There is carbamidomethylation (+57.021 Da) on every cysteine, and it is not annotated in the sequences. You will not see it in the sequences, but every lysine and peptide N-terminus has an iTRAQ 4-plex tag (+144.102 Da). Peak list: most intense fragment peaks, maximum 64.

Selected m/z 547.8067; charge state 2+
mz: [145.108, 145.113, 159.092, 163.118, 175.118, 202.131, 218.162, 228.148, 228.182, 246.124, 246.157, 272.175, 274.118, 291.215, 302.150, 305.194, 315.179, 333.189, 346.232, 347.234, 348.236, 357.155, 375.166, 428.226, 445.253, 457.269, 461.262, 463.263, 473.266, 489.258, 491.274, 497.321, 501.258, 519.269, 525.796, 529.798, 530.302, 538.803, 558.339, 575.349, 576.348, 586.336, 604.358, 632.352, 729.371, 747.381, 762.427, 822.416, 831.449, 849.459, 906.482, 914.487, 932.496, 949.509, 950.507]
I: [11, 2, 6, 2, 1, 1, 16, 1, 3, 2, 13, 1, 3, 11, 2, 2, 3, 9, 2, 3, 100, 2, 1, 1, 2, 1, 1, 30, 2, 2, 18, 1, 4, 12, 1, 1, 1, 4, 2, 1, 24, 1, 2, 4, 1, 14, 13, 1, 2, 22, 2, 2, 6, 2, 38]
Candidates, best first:
- TSWLDGK, probability 99%
PTMs: only the fixed ones | Intensity explained: 79% | Bonds covered: 6 of 6 | Protein: Peptidyl-prolyl cis-trans isomerase B (Ppib, P24369) | Protein positions: 159-165 | Organism: Mus musculus | Neutral mass: 1093.599 Da
Peak assignments: {"whole tag": 145.108, "immonium W": 159.092, "a1": 218.162, "internal SW-CO": 246.124, "b1": 246.157, "internal SW": 274.118, "y1": 291.215, "a2": 305.194, "b2-H2O": 315.179, "b2": 333.189, "y2": 348.236, "y3-H2O": 445.253, "y3": 463.263, "a3": 491.274, "b3-H2O": 501.258, "b3": 519.269, "p-H2O++": 538.803, "y4-H2O": 558.339, "y4": 576.348, "a4": 604.358, "b4": 632.352, "b5-H2O": 729.371, "b5": 747.381, "y5": 762.427, "y6-H2O": 831.449, "y6": 849.459}

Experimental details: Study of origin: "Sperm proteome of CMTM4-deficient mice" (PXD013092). The biological source of the sample is Mus musculus. Experimental condition: material: sperm; itraq mix: Cmtm4 knockout and wild type. Digestion: trypsin. The instrument in this experiment was Q Exactive.